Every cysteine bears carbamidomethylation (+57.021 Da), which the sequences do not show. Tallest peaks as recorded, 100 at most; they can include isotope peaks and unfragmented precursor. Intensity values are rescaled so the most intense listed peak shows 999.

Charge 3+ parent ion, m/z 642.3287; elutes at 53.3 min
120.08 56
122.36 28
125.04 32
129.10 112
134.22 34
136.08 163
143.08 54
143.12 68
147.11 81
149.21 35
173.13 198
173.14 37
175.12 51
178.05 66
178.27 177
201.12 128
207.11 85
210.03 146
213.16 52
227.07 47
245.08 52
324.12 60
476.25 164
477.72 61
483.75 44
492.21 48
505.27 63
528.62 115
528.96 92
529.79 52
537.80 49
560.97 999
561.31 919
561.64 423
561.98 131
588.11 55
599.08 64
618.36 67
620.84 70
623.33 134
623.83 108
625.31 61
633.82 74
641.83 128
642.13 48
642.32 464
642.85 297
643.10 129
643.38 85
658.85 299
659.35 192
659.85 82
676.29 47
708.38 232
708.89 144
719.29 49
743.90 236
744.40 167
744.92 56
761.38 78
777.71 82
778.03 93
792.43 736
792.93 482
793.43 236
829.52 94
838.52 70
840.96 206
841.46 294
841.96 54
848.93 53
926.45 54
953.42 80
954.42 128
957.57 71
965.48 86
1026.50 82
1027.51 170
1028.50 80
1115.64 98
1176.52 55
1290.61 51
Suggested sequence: EDPPAVAGDRDALLAATSR
Probability correct: 99%
Monoisotopic mass: 1923.9650 Da
Error: -0.4 ppm
Intensity explained: 57%
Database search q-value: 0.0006
Taxon: Mus musculus
Observed mass: 1923.964 Da
What each peak is:
ion	m/z
y1	175.12
b2-H2O	227.07
b2	245.08
b3-H2O	324.12
b5-H2O	492.21
y5	505.27
y16+++	528.62
y16+++ isotope	528.96
y17+++	560.97
y17+++ isotope	561.31
y17+++ 2nd isotope	561.64
y17+++ 3rd isotope	561.98
y6	618.36
y12++	623.33
y12++ isotope	623.83
y13++	658.85
y13++ isotope	659.35
y14++	708.38
y14++ isotope	708.89
y15++	743.90
y15++ isotope	744.40
y16++	792.43
y16++ isotope	792.93
y16++ 2nd isotope	793.43
y17++	840.96
y17++ isotope	841.46
y17++ 2nd isotope	841.96
b12-H2O	1176.52
b13-NH3	1290.61

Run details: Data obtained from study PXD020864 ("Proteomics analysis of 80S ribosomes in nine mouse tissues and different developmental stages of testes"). The biological material was derived from Mus musculus. Conditions of this sample: material: testis; time: adult; extract: 80S ribosome (monosome) proteins. The proteins had been digested by trypsin. How were the spectra acquired? On Orbitrap Fusion Lumos, using HCD.